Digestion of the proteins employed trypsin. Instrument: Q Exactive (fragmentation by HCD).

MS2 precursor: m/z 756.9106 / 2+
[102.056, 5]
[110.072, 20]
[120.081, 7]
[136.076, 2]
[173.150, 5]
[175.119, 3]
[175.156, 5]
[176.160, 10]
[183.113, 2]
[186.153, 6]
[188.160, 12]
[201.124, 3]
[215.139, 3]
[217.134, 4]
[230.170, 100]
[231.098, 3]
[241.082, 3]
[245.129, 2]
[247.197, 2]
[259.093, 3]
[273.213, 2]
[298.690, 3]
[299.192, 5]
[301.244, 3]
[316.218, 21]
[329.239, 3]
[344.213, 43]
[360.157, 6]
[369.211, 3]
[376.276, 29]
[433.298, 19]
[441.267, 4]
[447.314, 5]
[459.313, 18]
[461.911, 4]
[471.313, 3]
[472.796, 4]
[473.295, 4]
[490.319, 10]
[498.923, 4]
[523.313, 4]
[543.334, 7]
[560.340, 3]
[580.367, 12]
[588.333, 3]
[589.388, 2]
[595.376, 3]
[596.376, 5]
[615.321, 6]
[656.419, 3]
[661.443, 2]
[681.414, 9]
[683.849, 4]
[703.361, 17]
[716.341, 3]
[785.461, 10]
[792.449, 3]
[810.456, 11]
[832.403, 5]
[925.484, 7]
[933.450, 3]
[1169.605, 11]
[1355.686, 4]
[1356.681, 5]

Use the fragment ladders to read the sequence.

Neutral mass 1511.807 Da (precursor m/z 756.9106, 2+).

y ions read from the C-terminal end; the starting point is water plus a proton (19.018):
y1 376.276: +357.258 = K(+229.16)
y2 433.298: +57.022 = G
y3 580.367: +147.069 = F
y4 681.414: +101.047 = T
y5 810.456: +129.042 = E
y6 925.484: +115.028 = D
y8 1169.605: +244.121 = a gap consistent with F + P, or L/I + M
Step from the final y ion to the whole peptide (MH+): 343.21 = N with the terminal +229.16

Reading the b ions from the N-terminus, with a proton (1.007) as the start:
b1 344.213: +343.206 = N with the terminal +229.16
b2 441.267: +97.054 = P
b3 588.333: +147.066 = F
b4 703.361: +115.028 = D
b5 832.403: +129.042 = E
b6 933.450: +101.047 = T
Spacing between the final b ion and MH+ minus water: 561.35 = a gap that this step does not resolve

So the match is (tmt)-NPFDETFGK(tmt), and its mass works out to 1511.803 Da.

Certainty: 99%
Assignments:
ion	m/z
tag ion	230.17
b1	344.21
y1	376.28
a1	316.22
y2	433.30
b4	703.36
y3	580.37
y5	810.46
y8	1169.61
y4	681.41
y6	925.48
imm. F	120.08
int(PFD)	360.16
imm. E	102.06
b5	832.40
b2	441.27
b3	588.33
a3	560.34
y5-H2O	792.45
b6	933.45